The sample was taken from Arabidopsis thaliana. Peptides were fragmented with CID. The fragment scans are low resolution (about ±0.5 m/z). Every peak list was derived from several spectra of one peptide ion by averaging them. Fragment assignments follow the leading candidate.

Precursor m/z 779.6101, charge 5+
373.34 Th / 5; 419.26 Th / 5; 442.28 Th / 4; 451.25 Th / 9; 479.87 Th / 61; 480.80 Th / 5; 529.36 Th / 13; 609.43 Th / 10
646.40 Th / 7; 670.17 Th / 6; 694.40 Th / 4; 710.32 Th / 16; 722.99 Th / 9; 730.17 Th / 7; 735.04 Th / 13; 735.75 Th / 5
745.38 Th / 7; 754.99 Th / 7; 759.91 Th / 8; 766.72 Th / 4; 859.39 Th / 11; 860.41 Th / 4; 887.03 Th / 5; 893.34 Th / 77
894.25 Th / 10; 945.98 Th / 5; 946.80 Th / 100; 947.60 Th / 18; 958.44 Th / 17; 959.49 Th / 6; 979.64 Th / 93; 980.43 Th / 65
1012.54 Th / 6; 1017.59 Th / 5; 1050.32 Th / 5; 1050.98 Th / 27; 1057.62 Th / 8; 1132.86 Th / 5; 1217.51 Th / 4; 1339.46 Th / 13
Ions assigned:
| m/z | ion |
|---|---|
| 451.25 | y1 |
| 442.28 | y2²⁺ |
| 1012.54 | y3 |
| 694.40 | y6²⁺ |
| 722.99 | y7²⁺ |
| 754.99 | y15³⁺ |
| 1339.46 | y19²⁺ |
| 893.34 | y19³⁺ |
| 946.80 | y20³⁺ |
| 979.64 | y21³⁺ |
| 419.26 | b1 |
| 646.40 | b3 |
| 745.38 | b4 |
| 859.39 | b5 |
| 958.44 | b6 |
| 479.87 | b6²⁺ |
| 1057.62 | b7 |
| 529.36 | b7²⁺ |
| 1217.51 | b8 |
| 609.43 | b8²⁺ |
| 860.41 | b5 M+1 |
| 959.49 | b6 M+1 |
Best hit: [+304.2054]-NINVNVVC[+57.0215]PGFIASDMTAELGEDMEK[+304.2054]K[+304.2054]
Chance of being right: 99%
Runners-up: none
Modifications: an iTRAQ 8-plex tag on the N-terminus, carbamidomethylation on C8, an iTRAQ 8-plex tag on K26 and an iTRAQ 8-plex tag on K27; Backbone bonds with an ion: 13 of 26; Protein match: 3-oxoacyl-[acyl-carrier-protein] reductase, chloroplastic (At1g24360, P33207); Residues: 248-274; Protein's organism: Arabidopsis thaliana